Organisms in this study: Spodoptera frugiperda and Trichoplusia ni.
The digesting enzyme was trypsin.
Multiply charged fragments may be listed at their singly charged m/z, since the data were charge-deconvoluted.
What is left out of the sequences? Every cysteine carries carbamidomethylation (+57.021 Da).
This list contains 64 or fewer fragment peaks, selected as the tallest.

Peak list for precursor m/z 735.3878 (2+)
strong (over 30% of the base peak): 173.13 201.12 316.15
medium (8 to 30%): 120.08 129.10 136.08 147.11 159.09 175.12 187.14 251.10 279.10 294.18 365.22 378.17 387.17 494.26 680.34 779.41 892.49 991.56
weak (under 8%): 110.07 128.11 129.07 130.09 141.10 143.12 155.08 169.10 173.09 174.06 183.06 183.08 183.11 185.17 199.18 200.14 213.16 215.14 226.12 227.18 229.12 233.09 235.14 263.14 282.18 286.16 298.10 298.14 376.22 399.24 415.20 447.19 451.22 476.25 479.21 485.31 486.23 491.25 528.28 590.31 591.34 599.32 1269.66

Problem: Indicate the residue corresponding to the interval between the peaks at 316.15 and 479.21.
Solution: The separation is 163.06, consistent with tyrosine (Y) at residue mass 163.06.

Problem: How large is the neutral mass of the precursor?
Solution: Taking the proton mass 1.00728 off the m/z and then multiplying by 2 gives 1468.761 Da.

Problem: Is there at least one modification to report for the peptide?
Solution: No.

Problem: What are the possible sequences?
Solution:
#1 SIDYVLVWEAFK	99%

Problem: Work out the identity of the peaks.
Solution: 120.08 [immonium F], 129.10 [y1-H2O], 130.09 [y1-NH3], 136.08 [immonium Y], 147.11 [y1], 159.09 [immonium W], 173.13 [a2], 183.11 [b2-H2O], 185.17 [internal-VL-CO], 201.12 [b2], 213.16 [internal-VL], 229.12 [internal-ID], 235.14 [internal-YV-CO], 251.10 [internal-DY-CO], 263.14 [internal-YV], 279.10 [internal-DY], 286.16 [internal-VW], 294.18 [y2], 298.14 [b3-H2O], 316.15 [b3], 365.22 [y3], 376.22 [internal-YVL], 378.17 [internal-DYV], 387.17 [internal-WEA], 399.24 [internal-LVW], 415.20 [internal-VWE], 451.22 [a4], 476.25 [y4-H2O], 479.21 [b4], 486.23 [internal-VWEA], 491.25 [internal-IDYV], 494.26 [y4], 528.28 [internal-LVWE], 680.34 [y5], 779.41 [y6], 892.49 [y7], 991.56 [y8], 1269.66 [y10]